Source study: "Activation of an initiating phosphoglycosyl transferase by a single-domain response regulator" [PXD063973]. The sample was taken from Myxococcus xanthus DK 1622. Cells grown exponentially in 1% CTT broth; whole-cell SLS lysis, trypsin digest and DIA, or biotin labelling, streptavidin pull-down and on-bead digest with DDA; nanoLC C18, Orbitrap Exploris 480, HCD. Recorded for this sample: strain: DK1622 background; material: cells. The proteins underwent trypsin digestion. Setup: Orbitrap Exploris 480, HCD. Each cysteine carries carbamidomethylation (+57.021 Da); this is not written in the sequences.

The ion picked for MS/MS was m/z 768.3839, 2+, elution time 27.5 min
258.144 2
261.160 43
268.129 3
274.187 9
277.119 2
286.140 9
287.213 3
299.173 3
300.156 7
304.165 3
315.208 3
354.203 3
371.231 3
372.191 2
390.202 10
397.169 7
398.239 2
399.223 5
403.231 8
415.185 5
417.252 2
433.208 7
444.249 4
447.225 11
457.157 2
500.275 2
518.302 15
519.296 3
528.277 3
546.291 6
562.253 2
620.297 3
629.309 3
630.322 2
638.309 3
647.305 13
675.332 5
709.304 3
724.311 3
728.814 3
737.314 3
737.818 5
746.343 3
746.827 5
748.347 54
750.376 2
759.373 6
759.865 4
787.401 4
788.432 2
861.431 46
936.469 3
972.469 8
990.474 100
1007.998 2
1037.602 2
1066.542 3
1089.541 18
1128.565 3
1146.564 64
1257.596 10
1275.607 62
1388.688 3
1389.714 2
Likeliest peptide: FLEGVELTEDEVR, confident
Modified residues: none
Backbone bonds with an ion: 10 of 12
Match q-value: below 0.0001
Protein's organism: Myxococcus xanthus
Measured neutral mass: 1534.753 Da
Marked peaks:
mz,ion
274.187,y2
403.231,y3
647.305,y5
748.347,y6
861.431,y7
990.474,y8
1089.541,y9
1146.564,y10
1275.607,y11
638.309,y11²⁺
1388.688,y12
261.160,b2
390.202,b3
447.225,b4
546.291,b5
675.332,b6
972.469,y8-H2O
1257.596,y11-H2O
372.191,b3-H2O
528.277,b5-H2O
759.373,precursor-H2O²⁺
759.865,precursor-NH3²⁺
268.129,internal EGV-H2O
286.140,internal EGV
300.156,internal LEG
399.223,internal LEGV
415.185,internal EGVE